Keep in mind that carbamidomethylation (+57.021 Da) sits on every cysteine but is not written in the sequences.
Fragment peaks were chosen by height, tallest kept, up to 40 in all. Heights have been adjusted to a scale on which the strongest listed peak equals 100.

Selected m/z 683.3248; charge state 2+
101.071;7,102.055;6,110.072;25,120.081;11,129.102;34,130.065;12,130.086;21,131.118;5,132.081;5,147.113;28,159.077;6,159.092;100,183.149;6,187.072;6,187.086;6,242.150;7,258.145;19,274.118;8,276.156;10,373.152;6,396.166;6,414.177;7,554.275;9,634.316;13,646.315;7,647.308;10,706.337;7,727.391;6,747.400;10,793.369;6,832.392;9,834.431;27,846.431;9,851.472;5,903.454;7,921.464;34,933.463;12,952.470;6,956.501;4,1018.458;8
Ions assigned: y1 at 147.113 | y9 at 952.470 | b3 at 414.177 | y1-H2O at 129.102 | y1-NH3 at 130.086 | b3-H2O at 396.166 | a1 at 102.055 | Q immonium at 101.071 | H immonium at 110.072 | F immonium at 120.081
Best candidate: EFHMVQVSSSSK (about even)
Neutral mass: 1364.635 Da

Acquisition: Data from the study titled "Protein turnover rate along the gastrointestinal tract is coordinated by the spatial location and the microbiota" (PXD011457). This sample is of Mus musculus origin. Conditions of this sample: fraction: SAX fraction pH 11. The sample was digested using trypsin. Precursors were fragmented using HCD.